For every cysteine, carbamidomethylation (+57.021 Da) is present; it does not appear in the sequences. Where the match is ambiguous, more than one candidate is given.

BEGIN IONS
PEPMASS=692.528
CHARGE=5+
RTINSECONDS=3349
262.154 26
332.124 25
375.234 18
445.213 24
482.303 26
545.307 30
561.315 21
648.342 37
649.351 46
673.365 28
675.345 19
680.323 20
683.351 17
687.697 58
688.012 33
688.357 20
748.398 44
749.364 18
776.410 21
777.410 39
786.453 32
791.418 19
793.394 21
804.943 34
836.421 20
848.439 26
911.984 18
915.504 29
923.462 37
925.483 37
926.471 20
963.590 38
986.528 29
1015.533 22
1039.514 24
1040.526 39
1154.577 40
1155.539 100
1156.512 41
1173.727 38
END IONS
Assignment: MEAIPCVVGDEEVWTSDVQYQVSPFNHGHK
Match probability: 0.60
Observed mass: 3457.604 Da
Assignments:
332.12	b3
445.21	b4
836.42	y7
923.46	y8
Apparently also in the isolation window: DLDDFQSWLSR (2+, m/z 691.33): y3 375.23, y4 561.32, y5 648.34, y6 776.41

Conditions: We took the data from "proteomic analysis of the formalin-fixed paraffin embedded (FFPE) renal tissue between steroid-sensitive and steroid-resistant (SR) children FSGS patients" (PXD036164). The sample comes from Homo sapiens. Sample details: material: kidney biopsy, formalin-fixed paraffin-embedded; clinical group: focal segmental glomerulosclerosis (children). Digest: trypsin. Instrument: Q Exactive HF (fragmentation by HCD).